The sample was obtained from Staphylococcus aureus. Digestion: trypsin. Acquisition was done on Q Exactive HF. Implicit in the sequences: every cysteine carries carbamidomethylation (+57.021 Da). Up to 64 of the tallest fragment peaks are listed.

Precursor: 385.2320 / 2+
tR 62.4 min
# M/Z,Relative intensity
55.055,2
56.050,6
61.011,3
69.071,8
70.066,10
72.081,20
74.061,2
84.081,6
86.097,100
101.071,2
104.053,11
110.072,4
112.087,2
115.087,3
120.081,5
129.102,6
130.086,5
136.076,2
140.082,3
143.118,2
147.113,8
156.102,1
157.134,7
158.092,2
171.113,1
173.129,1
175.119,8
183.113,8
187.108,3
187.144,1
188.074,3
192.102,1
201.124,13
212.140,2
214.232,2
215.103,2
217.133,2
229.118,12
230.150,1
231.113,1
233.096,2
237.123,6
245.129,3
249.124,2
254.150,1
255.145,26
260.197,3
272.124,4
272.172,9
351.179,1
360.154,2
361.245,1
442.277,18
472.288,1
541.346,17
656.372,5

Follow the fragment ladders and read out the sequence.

The 2+ precursor at m/z 385.2320 corresponds to a neutral mass of 768.449 Da.

y ladder, read from the C-terminal end, beginning with water plus a proton (19.018):
y1 175.119: +156.101 = R
y2 272.172: +97.053 = P
y4 442.277: +170.105 = possibly A + V, or G + L/I
y5 541.346: +99.069 = V
y6 656.372: +115.026 = D
What remains between the final y ion and the whole peptide (MH+)? 113.08 = L/I

Reading, N- to C-terminus: LDV<gap 170.105>PR (unresolved stretches are given as masses). Read L as L or I.

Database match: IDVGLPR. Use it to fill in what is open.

The gap of 170.105 is GL, calculated 170.106.
Total: 768.449 Da calculated, 768.449 Da from the precursor.

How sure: very high, 99%
Peak annotations: 70.07: P immonium, 72.08: V immonium, 86.10: L/I immonium, 112.09: R-NH3 immonium, 143.12: internal GL-CO, 158.09: y1-NH3, 171.11: internal GL, 175.12: y1, 187.11: internal DV-CO, 201.12: a2, 215.10: internal DV, 229.12: b2, 255.15: y2-NH3, 272.12: internal DVG, 272.17: y2, 442.28: y4, 541.35: y5, 656.37: y6